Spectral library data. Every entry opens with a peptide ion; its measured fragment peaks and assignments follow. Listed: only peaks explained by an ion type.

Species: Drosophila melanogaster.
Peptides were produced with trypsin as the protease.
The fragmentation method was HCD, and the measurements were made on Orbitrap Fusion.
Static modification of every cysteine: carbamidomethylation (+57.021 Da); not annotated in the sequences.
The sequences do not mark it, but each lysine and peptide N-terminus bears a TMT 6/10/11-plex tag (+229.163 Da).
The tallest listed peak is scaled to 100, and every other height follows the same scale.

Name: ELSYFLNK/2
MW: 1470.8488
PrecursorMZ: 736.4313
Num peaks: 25
120.081 7 Imm-F
136.075 8 Imm-Y
230.170 100 tag ion
261.159 2 internal FL
331.217 22 a1
359.212 42 b1
376.276 26 y1
444.301 7 a2
472.296 17 b2
490.318 21 y2
531.332 3 a3
541.319 6 b3-18
559.328 27 b3
603.401 17 y3
694.398 12 a4
704.381 5 b4-18
722.392 26 b4
750.470 21 y4
841.465 12 a5
869.459 30 b5
913.533 10 y5
982.545 12 b6
1000.563 11 y6
1096.585 7 b7
1113.645 12 y7
Confidence: 99%